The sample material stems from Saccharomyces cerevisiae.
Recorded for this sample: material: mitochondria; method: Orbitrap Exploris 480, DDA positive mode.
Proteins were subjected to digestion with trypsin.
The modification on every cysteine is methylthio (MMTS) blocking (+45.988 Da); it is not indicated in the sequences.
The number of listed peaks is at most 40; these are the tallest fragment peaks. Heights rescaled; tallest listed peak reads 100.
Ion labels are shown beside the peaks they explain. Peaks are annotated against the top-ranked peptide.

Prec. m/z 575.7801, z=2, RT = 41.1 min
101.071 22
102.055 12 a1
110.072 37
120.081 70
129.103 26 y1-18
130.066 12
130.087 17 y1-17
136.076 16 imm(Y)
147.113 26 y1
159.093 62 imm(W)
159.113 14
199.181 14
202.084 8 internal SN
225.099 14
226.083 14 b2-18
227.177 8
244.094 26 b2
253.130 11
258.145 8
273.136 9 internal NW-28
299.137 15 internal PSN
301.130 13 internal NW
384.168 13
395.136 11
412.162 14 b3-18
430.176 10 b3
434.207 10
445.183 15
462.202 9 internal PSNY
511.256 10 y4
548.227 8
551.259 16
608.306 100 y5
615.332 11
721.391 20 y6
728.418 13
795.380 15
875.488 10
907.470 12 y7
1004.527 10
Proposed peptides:
  ENWLPSNYK (near certain)
Mods: none
Formula: C53H75N13O16
Theoretical neutral mass: 1149.5455 Da
Mass error: +0.2 ppm
Backbone bonds with an ion: 5 of 8
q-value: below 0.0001
Protein: Exocyst complex component EXO70 (EXO70, P19658)
Species: Saccharomyces cerevisiae
Measured neutral mass: 1149.546 Da